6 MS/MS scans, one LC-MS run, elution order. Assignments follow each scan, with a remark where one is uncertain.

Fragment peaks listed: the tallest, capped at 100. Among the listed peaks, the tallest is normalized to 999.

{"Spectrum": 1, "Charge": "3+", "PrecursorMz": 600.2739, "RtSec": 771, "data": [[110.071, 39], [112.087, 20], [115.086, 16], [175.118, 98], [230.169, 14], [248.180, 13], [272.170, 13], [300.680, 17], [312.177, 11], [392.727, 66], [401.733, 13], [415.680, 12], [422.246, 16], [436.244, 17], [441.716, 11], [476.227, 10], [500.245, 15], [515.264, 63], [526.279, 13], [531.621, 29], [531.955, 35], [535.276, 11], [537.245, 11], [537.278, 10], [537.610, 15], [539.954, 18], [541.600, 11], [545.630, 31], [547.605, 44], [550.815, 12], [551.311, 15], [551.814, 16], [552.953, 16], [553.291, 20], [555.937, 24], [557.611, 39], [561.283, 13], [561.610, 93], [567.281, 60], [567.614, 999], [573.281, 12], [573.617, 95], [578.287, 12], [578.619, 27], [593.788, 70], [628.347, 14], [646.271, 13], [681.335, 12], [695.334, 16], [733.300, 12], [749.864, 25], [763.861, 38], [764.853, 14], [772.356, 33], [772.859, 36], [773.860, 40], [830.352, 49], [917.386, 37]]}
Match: [+229.1629]-S[+79.9663]ESLRSPSSC[+57.0215]SHR, probability 55%; [+229.1629]-SES[+79.9663]LRSPSSC[+57.0215]SHR, probability 45%
Protein: LIM domain kinase 2 isoform X1 (limk2, A0AC58JIB7)
Precursor neutral mass: 1797.800 Da
Identified fragments (first sequence):
175.118	y1
312.177	y2
646.271	y5
733.300	y6
830.352	y7
415.680	y7^2+
917.386	y8
537.245	y9^2+
593.788	y10^2+
441.716	b5^2+
515.264	b3-H3PO4
628.347	b4-H3PO4
392.727	b5-H3PO4^2+
436.244	b6-H3PO4^2+
476.227	b6-H2O^2+
695.334	b11-H3PO4^2+
763.861	b12-H3PO4^2+
567.614	parent-H3PO4^3+
110.071	Imm-H
112.087	Imm-R-NH3
230.169	tag ion

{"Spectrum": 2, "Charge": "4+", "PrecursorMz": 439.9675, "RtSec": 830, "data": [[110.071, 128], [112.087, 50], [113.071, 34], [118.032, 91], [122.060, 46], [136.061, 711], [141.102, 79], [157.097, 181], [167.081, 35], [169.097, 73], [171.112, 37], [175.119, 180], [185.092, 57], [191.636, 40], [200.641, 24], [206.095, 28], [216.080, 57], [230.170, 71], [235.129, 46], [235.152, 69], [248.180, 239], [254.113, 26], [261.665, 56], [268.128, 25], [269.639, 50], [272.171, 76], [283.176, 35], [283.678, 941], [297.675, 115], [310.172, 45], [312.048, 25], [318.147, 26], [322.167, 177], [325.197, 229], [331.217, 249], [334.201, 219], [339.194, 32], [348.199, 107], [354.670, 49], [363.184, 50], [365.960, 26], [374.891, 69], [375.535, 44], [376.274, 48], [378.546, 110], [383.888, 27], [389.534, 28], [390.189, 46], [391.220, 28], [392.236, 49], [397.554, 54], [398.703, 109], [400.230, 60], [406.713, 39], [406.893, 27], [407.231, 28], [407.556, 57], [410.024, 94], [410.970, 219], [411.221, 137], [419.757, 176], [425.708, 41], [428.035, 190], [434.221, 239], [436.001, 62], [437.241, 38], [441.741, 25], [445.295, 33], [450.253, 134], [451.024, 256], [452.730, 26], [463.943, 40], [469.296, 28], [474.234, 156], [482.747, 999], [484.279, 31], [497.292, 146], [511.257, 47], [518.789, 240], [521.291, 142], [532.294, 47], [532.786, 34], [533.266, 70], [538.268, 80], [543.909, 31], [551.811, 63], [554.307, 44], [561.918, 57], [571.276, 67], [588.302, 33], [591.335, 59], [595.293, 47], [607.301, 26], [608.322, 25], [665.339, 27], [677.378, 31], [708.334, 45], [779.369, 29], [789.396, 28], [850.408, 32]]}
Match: [+229.1629]-TPS[+79.9663]PTPAAHC[+57.0215]RPR, probability 95%
PTMs: a TMT 6/10/11-plex tag on the N-terminus, phosphorylation on S3 and carbamidomethylation on C10
Molecular formula: C68[13C]4H119N23[15N]O23PS
Theoretical neutral mass: 1755.8443 Da
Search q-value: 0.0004
Protein: BAG family molecular chaperone regulator 3 (bag3, A0A8M1N1F2)
Precursor neutral mass: 1755.841 Da
Identified fragments:
175.119	y1
272.171	y2
588.302	y4
363.184	y5^2+
398.703	y6^2+
434.221	y7^2+
482.747	y8^2+
322.167	y8^3+
533.266	y9^2+
331.217	b1
571.276	y4-NH3
708.334	y5-NH3
354.670	y5-NH3^2+
779.369	y6-NH3
390.189	y6-NH3^2+
850.408	y7-NH3
425.708	y7-NH3^2+
474.234	y8-NH3^2+
497.292	b3-H3PO4
110.071	Imm-H
112.087	Imm-R-NH3
230.170	tag ion

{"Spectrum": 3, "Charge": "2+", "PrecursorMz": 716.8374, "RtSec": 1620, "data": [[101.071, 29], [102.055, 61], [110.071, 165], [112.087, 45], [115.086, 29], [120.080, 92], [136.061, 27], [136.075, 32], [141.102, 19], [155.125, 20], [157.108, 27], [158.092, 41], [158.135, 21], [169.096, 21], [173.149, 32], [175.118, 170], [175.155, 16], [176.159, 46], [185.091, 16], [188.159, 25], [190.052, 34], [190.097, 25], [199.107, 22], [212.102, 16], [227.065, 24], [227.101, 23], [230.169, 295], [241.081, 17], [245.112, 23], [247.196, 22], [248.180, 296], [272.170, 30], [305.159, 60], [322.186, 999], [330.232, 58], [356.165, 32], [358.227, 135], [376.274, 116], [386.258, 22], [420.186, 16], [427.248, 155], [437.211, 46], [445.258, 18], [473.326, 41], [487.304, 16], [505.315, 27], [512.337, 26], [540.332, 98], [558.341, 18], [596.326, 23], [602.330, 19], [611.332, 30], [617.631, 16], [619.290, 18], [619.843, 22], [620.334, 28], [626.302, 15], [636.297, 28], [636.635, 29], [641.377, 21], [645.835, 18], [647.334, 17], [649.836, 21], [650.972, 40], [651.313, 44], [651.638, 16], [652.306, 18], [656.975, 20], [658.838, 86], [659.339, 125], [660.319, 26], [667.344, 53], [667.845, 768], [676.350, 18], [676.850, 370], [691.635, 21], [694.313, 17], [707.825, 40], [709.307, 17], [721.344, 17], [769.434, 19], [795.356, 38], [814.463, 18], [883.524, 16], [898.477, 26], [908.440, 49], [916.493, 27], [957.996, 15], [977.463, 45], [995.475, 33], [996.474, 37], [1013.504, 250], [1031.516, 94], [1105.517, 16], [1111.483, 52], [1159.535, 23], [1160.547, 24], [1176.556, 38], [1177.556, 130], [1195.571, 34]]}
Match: [+229.1629]-QS[+79.9663]ITQEDFR, probability 98%
PTMs: a TMT 6/10/11-plex tag on the N-terminus and phosphorylation on S2
Molecular formula: C55[13C]4H95N15[15N]O23P
Theoretical neutral mass: 1431.6598 Da
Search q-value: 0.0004
Protein: NACHT, LRR and PYD domains-containing protein 3 isoform X1 (nlrc3l, A0AC58HDZ8)
Precursor neutral mass: 1431.660 Da
Identified fragments:
175.118	y1
322.186	y2
437.211	y3
694.313	y5
795.356	y6
908.440	y7
358.227	b1
1111.483	b7
157.108	y1-H2O
158.092	y1-NH3
305.159	y2-NH3
420.186	y3-NH3
977.463	y8-H3PO4
427.248	b2-H3PO4
540.332	b3-H3PO4
641.377	b4-H3PO4
721.344	b4-H2O
769.434	b5-H3PO4
898.477	b6-H3PO4
1013.504	b7-H3PO4
330.232	a1
667.845	parent-H3PO4^2+
707.825	parent-H2O^2+
101.071	Imm-Q
102.055	Imm-E
112.087	Imm-R-NH3
120.080	Imm-F
230.169	tag ion

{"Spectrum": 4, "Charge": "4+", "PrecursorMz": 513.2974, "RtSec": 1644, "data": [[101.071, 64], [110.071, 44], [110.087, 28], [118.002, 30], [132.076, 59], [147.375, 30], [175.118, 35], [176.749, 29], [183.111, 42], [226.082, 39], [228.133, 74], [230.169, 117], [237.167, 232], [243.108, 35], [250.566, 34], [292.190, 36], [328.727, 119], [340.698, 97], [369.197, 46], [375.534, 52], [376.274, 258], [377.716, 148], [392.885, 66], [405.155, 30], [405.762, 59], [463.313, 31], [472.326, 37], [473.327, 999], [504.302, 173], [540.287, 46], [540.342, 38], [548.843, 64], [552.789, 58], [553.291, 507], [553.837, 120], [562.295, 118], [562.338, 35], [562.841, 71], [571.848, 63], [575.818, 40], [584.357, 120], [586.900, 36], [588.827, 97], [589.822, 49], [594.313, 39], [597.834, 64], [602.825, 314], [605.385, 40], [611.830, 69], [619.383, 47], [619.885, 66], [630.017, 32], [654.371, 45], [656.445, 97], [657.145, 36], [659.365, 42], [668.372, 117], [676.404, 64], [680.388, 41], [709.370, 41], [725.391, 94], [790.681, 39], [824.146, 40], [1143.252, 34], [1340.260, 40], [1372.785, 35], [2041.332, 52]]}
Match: [+229.1629]-K[+229.1629]S[+79.9663]PGNTVLNQPK[+229.1629], probability 99%
PTMs: a TMT 6/10/11-plex tag on the N-terminus, a TMT 6/10/11-plex tag on K1, phosphorylation on S2 and a TMT 6/10/11-plex tag on K12
Molecular formula: C79[13C]12H156N20[15N]3O27P
Theoretical neutral mass: 2049.1592 Da
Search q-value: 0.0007
Protein: SAFB-like transcription modulator (sltm, F1Q6F9)
Precursor neutral mass: 2049.160 Da
Identified fragments:
376.274	y1
473.327	y2
237.167	y2^2+
377.716	b2^2+
562.295	b6^2+
611.830	b7^2+
668.372	b8^2+
725.391	b9^2+
584.357	y3-NH3
656.445	b2-H3PO4
328.727	b2-H3PO4^2+
369.197	b2-NH3^2+
405.762	b4-H3PO4^2+
553.291	b6-H2O^2+
562.841	b7-H3PO4^2+
602.825	b7-H2O^2+
619.383	b8-H3PO4^2+
659.365	b8-H2O^2+
676.404	b9-H3PO4^2+
228.133	int LN
243.108	int NQ
101.071	Imm-Q
230.169	tag ion
619.885	b8-H3PO4^2+ isotope

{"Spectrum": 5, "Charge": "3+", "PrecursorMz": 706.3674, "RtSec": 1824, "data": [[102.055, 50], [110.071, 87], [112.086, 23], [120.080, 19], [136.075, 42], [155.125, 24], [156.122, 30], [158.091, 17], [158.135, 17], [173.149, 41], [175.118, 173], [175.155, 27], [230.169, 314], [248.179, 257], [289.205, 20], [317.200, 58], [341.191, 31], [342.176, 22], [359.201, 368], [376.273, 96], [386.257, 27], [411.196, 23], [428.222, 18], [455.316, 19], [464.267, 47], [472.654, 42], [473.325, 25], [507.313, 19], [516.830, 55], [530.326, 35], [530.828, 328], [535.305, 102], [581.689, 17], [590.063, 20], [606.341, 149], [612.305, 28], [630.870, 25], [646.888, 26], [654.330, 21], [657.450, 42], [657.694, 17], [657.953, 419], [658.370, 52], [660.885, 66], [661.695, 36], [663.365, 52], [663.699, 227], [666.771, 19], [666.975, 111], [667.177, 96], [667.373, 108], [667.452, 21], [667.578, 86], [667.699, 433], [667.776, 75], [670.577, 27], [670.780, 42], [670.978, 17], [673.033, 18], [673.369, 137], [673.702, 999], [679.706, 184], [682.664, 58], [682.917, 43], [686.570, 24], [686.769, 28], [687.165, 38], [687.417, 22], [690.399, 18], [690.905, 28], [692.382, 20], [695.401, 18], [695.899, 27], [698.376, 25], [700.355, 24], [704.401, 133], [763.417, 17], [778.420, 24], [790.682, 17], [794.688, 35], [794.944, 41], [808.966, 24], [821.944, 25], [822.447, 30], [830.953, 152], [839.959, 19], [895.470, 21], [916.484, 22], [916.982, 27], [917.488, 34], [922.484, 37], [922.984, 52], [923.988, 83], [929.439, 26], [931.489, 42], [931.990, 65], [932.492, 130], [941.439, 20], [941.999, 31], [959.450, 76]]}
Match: [+229.1629]-SFAAPK[+229.1629]PYSPSS[+79.9663]PSR, probability 95%
PTMs: a TMT 6/10/11-plex tag on the N-terminus, a TMT 6/10/11-plex tag on K6 and phosphorylation on S12
Molecular formula: C87[13C]8H148N21[15N]2O29P
Theoretical neutral mass: 2116.0760 Da
Protein: Cordon-bleu protein-like 1b (cobll1b, A0A8M6Z2T6)
Precursor neutral mass: 2116.080 Da
Identified fragments:
175.118	y1
359.201	y3
317.200	b1
464.267	b2
535.305	b3
606.341	b4
530.828	b6^2+
660.885	b8^2+
704.401	b9^2+
158.091	y1-NH3
341.191	y3-H2O
342.176	y3-NH3
428.222	y4-H3PO4
612.305	y6-H3PO4
959.450	y9-H3PO4
778.420	y13-H3PO4^2+
695.401	b9-H2O^2+
830.953	b12-H3PO4^2+
289.205	a1
507.313	a3
673.702	parent-H3PO4^3+
700.355	parent-H2O^3+
112.086	Imm-R-NH3
120.080	Imm-F
136.075	Imm-Y
230.169	tag ion
695.899	b9-H2O^2+ isotope

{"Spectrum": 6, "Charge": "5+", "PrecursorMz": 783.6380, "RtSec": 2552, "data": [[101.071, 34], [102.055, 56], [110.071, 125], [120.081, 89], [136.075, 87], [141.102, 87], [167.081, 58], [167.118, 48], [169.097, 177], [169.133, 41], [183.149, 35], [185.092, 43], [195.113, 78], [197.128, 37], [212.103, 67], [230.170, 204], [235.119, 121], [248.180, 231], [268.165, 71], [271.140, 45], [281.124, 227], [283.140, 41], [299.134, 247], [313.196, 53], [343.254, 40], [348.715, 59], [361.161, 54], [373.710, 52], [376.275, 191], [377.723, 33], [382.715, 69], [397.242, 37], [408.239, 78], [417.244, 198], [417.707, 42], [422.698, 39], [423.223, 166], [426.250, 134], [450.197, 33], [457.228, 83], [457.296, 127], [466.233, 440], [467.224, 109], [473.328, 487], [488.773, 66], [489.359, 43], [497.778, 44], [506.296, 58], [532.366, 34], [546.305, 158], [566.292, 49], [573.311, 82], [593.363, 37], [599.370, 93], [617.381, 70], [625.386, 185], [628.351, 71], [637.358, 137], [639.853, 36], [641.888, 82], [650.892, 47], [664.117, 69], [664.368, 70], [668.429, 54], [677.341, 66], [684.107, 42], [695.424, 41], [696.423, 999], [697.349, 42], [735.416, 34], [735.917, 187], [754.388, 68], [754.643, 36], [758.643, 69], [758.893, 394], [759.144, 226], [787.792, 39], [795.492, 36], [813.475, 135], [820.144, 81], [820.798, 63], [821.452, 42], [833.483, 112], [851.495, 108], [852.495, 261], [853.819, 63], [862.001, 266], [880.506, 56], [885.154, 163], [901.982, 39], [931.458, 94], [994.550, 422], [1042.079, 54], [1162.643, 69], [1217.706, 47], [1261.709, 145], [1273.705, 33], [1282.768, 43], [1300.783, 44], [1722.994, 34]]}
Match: [+229.1629]-INPAAPSNPAVPPPTLPK[+229.1629]PAATPPLDPHGS[+79.9663]PK[+229.1629], probability 90%
PTMs: a TMT 6/10/11-plex tag on the N-terminus, a TMT 6/10/11-plex tag on K18, phosphorylation on S30 and a TMT 6/10/11-plex tag on K32
Molecular formula: C168[13C]12H289N41[15N]3O50P
Theoretical neutral mass: 3913.1475 Da
Protein: Zona occludens protein 1 (tjp1a, A0A8M2BG85)
Precursor neutral mass: 3913.154 Da
Identified fragments:
376.275	y1
473.328	y2
697.349	y4
417.707	y5^2+
931.458	y6
466.233	y6^2+
677.341	y10^2+
885.154	y21^3+
343.254	b1
457.296	b2
625.386	b4
696.423	b5
880.506	b7
994.550	b8
1162.643	b10
1261.709	b11
599.370	y4-H3PO4
833.483	y6-H3PO4
417.244	y6-H3PO4^2+
457.228	y6-H2O^2+
628.351	y10-H3PO4^2+
668.429	a5
268.165	int PAV
281.124	int PSN-H2O
283.140	int NPA
299.134	int PSN
423.223	int PPLD
467.224	int PSNPA
506.296	int PPPTL
566.292	int PSNPAV
795.492	int PK[+229.1629]PAAT
110.071	Imm-H
230.170	tag ion

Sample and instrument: Species of origin: Danio rerio. The study asks how loss of the fatty acid elongase elovl6 rewires lipid and glucose metabolism in zebrafish liver. Livers of wild-type and elovl6 knockout fish (three fish pooled per sample, three samples per genotype) were analysed by transcriptomics, TMT proteomics and TMT phosphoproteomics. These runs are high-pH fractions of one TMT-labelled, phosphopeptide-enriched pool holding both genotypes. Sample details: material: liver; extract: IMAC phosphopeptide enrichment; tmt mix: wild type and elovl6 knockout livers. The sample was digested using trypsin. Instrument: Q Exactive Plus; fragmentation: HCD.